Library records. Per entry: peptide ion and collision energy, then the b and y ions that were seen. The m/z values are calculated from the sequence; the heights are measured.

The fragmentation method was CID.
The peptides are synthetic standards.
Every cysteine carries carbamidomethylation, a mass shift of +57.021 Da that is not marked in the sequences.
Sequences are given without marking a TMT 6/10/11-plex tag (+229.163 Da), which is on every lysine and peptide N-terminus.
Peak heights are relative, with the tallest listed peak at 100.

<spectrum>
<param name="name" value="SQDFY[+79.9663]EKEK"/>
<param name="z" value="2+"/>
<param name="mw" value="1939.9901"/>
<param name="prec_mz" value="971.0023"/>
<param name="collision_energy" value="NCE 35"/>
<mz_array>560.288 1381.717 862.576 1079.428 691.362 376.276 1565.729 783.368 445.261 812.905 748.876 950.386 707.356 991.619 1496.744 505.318 317.202 718.847 1436.686 1234.648 617.828</mz_array>
<intensity_array>100 65 41 28 26 23 21 20 18 18 10 10 9 9 9 7 6 6 6 4 2</intensity_array>
<annotation>"b3" "y6" "y3" "b6" "y6 2+" "y1" "b8" "b8 2+" "b2" "y8 2+" "y7 2+" "b5" "b4" "y4" "y7" "y2" "b1" "b7 2+" "b7" "y5" "y5 2+"</annotation>
</spectrum>

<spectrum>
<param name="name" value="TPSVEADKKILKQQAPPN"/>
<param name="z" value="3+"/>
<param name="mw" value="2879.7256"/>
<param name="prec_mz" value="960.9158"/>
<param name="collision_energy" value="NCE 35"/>
<mz_array>1277.791 929.478 1242.272 976.635 1275.765 743.414 327.166 1114.213 1178.243 879.042 814.451 822.500 935.584 331.218 1069.667 1011.578 1124.662 1326.317 614.371 1034.148</mz_array>
<intensity_array>100 34 32 24 21 13 11 11 11 10 8 8 8 6 5 3 3 3 2 2</intensity_array>
<annotation>"b15 2+" "b7" "b14 2+" "y11 2+" "y17 2+" "b5" "y3" "b12 2+" "b13 2+" "b10 2+" "b6" "b9 2+" "b11 2+" "b1" "y13 2+" "y7" "y8" "b16 2+" "b4" "y12 2+"</annotation>
</spectrum>

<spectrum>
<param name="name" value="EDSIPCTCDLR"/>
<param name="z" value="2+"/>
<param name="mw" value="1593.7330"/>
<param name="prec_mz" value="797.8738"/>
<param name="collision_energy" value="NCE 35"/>
<mz_array>921.392 674.356 474.240 1121.508 561.272 1307.545 288.203 1236.535 359.213 1420.629 1034.476 931.439 664.308 771.409 824.339 1032.487 403.230 1192.518 563.261</mz_array>
<intensity_array>100 82 78 73 45 39 25 15 12 10 9 7 5 4 4 4 3 3 2</intensity_array>
<annotation>"y7" "b4" "b2" "y9" "b3" "b9" "y2" "y10" "b1" "b10" "y8" "b6" "y5" "b5" "y6" "b7" "y3" "b8" "y4"</annotation>
</spectrum>

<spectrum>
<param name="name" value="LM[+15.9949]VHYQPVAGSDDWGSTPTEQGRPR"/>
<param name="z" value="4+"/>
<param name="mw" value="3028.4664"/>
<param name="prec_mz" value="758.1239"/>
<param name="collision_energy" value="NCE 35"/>
<mz_array>1006.975 742.395 509.273 686.342 908.914 726.417 829.906 873.396 671.652 363.712 445.244 589.358 671.363 1017.539 1152.536 593.302 607.334 642.852 743.855 958.448 889.480 1071.004 490.290 422.225 772.392 844.885 557.799 613.353 714.879 801.369 814.379 922.946 1371.676 272.172 307.180 343.254 470.752 496.239 521.275 606.279 639.301 896.414 920.108 940.496 1041.544 1209.068</mz_array>
<intensity_array>100 80 40 28 27 18 15 14 13 12 11 7 7 7 7 6 6 6 6 6 5 5 4 3 3 3 2 2 2 2 2 2 2 1 1 1 1 1 1 1 1 1 1 1 1 1</intensity_array>
<annotation>"y19 2+" "y6" "b6 2+" "y12 2+" "y17 2+" "b4" "b13 2+" "y16 2+" "y19 3+" "b4 2+" "b5 2+" "b3" "b10 2+" "b6" "y21 2+" "y11 2+" "b8 2+" "b9 2+" "y13 2+" "y18 2+" "b5" "y20 2+" "b2" "y7 2+" "b12 2+" "y15 2+" "b7 2+" "y5" "b11 2+" "y14 2+" "y22 3+" "b14 2+" "y12" "y2" "y5 2+" "b1" "y8 2+" "y13 3+" "y9 2+" "y17 3+" "y18 3+" "y24 3+" "b23 3+" "y8" "y9" "b20 2+"</annotation>
</spectrum>

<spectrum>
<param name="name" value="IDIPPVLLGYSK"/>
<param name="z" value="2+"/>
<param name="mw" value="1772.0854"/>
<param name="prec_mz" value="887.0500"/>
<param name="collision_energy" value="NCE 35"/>
<mz_array>1202.735 458.281 571.365 1315.819 683.393 601.871 1105.682 909.561 796.477 343.254 463.308 376.276 864.539 1090.707 1430.846 626.371 977.623 668.418 1008.629 1310.792 1147.729 1397.824</mz_array>
<intensity_array>100 88 41 27 13 10 9 8 7 6 5 4 4 4 4 3 3 2 2 2 1 1</intensity_array>
<annotation>"y9" "b2" "b3" "y10" "y4" "y9 2+" "y8" "y6" "y5" "b1" "y2" "y1" "b6" "b8" "y11" "y3" "b7" "b4" "y7" "b10" "b9" "b11"</annotation>
</spectrum>

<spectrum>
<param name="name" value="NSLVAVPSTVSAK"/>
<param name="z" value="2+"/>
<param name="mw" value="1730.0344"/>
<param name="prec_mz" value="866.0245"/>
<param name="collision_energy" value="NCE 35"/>
<mz_array>918.546 813.503 714.435 643.398 1088.651 544.329 1017.614 1187.720 534.345 431.245 376.276 447.313 344.213 633.413 821.493 734.461 1197.704 1300.804 1387.836 1355.773</mz_array>
<intensity_array>100 62 52 26 23 18 15 12 10 8 6 4 3 3 3 2 2 2 2 1</intensity_array>
<annotation>"y7" "b6" "b5" "b4" "y9" "b3" "y8" "y10" "y3" "b2" "y1" "y2" "b1" "y4" "y6" "y5" "b10" "y11" "y12" "b12"</annotation>
</spectrum>

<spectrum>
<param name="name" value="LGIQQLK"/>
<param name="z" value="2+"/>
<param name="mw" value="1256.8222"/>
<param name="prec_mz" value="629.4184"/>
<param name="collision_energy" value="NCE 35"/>
<mz_array>915.582 376.276 513.360 745.477 343.254 769.477 617.418 882.561 400.276 489.360 641.418 858.561 429.784 458.295</mz_array>
<intensity_array>100 54 53 51 41 33 32 32 31 31 22 13 2 2</intensity_array>
<annotation>"y6" "y1" "b3" "y4" "b1" "b5" "y3" "b6" "b2" "y2" "b4" "y5" "y5 2+" "y6 2+"</annotation>
</spectrum>

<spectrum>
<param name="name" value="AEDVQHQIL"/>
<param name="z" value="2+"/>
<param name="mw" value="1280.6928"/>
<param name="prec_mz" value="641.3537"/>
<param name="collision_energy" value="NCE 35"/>
<mz_array>575.806 519.264 772.404 545.277 909.463 455.235 510.303 737.430 373.245</mz_array>
<intensity_array>100 59 11 10 9 6 6 3 1</intensity_array>
<annotation>"b8 2+" "b7 2+" "b5" "b3" "b6" "b6 2+" "y4" "y6" "y3"</annotation>
</spectrum>

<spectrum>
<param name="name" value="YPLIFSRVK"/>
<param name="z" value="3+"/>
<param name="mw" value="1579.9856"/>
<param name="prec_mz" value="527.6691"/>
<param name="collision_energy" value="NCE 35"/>
<mz_array>594.887 475.344 603.370 553.832 716.454 376.276 393.234 863.523 359.742 433.276 489.819 490.286 718.477 865.546 546.361 950.555 188.642 316.226 978.630 1091.714 1188.767</mz_array>
<intensity_array>100 48 46 45 45 43 40 9 7 5 5 5 5 5 3 3 2 2 2 1 1</intensity_array>
<annotation>"y8 2+" "y2" "b3" "b7 2+" "b4" "y1" "b1" "b5" "y4 2+" "y5 2+" "y6 2+" "b2" "y4" "y5" "y7 2+" "b6" "y1 2+" "y3 2+" "y6" "y7" "y8"</annotation>
</spectrum>

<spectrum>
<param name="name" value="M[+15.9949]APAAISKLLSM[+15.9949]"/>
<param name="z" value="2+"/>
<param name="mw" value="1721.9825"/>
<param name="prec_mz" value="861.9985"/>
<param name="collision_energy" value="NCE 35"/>
<mz_array>735.960 779.476 679.418 1275.754 622.875 800.454 923.543 448.243 377.206 1346.792 687.370 836.511 1036.627 1107.665 616.333 545.295 673.899 887.486 638.381 1178.702 1244.744 1357.828</mz_array>
<intensity_array>100 68 40 33 23 18 17 15 12 12 9 8 7 6 5 4 3 3 2 2 2 1</intensity_array>
<annotation>"b10 2+" "b11 2+" "b9 2+" "y10" "b8 2+" "b6" "y6" "b2" "b1" "y11" "b5" "y5" "y7" "y8" "b4" "b3" "y11 2+" "b7" "y10 2+" "y9" "b8" "b9"</annotation>
</spectrum>

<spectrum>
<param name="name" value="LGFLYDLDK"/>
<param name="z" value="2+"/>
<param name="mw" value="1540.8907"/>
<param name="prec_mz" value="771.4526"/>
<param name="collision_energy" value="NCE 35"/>
<mz_array>376.276 1166.630 938.518 604.387 1199.651 547.344 660.428 882.477 995.561 719.414 343.254 823.492 400.276 491.303 1051.603 1142.630 571.818</mz_array>
<intensity_array>100 100 93 91 37 35 34 34 25 20 18 16 11 11 10 10 7</intensity_array>
<annotation>"y1" "b8" "b6" "y3" "y8" "b3" "b4" "y5" "y6" "y4" "b1" "b5" "b2" "y2" "b7" "y7" "y7 2+"</annotation>
</spectrum>

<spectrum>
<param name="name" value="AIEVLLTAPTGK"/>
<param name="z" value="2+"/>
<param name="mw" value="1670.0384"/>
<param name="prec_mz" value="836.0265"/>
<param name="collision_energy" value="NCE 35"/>
<mz_array>631.398 803.482 755.486 868.570 702.435 916.567 642.402 543.334 969.618 1029.651 1128.719 414.291 301.207 1257.762 433.297 1040.655 1370.846 376.276 534.345 515.329 1295.777</mz_array>
<intensity_array>100 76 57 54 45 36 34 33 33 29 12 10 8 8 6 6 6 5 4 3 1</intensity_array>
<annotation>"y4" "y6" "b5" "b6" "y5" "y7" "b4" "b3" "b7" "y8" "y9" "b2" "b1" "y10" "y2" "b8" "y11" "y1" "y3" "y8 2+" "b11"</annotation>
</spectrum>